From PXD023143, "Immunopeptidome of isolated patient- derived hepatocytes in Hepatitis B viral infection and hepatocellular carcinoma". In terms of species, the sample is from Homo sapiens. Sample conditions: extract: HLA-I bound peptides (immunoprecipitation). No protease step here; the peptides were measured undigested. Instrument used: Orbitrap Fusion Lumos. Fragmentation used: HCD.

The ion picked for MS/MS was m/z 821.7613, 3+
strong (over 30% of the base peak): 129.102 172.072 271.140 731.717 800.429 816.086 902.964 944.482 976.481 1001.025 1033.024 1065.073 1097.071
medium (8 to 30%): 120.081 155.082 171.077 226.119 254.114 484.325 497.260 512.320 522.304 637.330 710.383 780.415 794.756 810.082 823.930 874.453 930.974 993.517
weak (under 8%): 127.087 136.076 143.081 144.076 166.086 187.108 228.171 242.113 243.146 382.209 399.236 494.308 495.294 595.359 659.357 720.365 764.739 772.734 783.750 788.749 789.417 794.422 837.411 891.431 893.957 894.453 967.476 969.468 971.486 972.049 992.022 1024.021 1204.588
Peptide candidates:
1. NGVKIM(+15.99)GTSPLQIDRAEDRSIF | 99%
Mass error: +1.3 ppm; Residues whose order the peaks leave open: P10-D14, A16-E17, R19-I21
Fragment matches: {"y17-64(2+)": 944.48, "y18-64(2+)": 1001.03, "y17(2+)": 976.48, "y16(2+)": 902.96, "precursor-64(3+)": 800.43, "y18(2+)": 1033.02, "b3": 271.14, "y19(3+)": 731.72, "y19-64(2+)": 1065.07, "b2": 172.07, "precursor-17(3+)": 816.09, "y19(2+)": 1097.07, "b5": 512.32, "y4": 522.30, "y8(2+)": 497.26, "y15(2+)": 874.45, "y14(2+)": 823.93, "y5": 637.33, "a5": 484.33, "Imm-F": 120.08, "y13(2+)": 780.42, "y8": 993.52, "b3-17": 254.11, "y20(3+)": 764.74, "b5-18": 494.31, "y7": 837.41, "a3": 243.15, "b6": 659.36, "b4": 399.24, "b5-17": 495.29, "a2": 144.08, "b4-17": 382.21, "y16-17(2+)": 894.45, "y18-18(2+)": 1024.02, "y10-17": 1204.59, "b6-64": 595.36, "y21(3+)": 783.75, "b18(2+)": 971.49, "y16-18(2+)": 893.96, "y17-18(2+)": 967.48, "y1": 166.09, "internal VK": 228.17}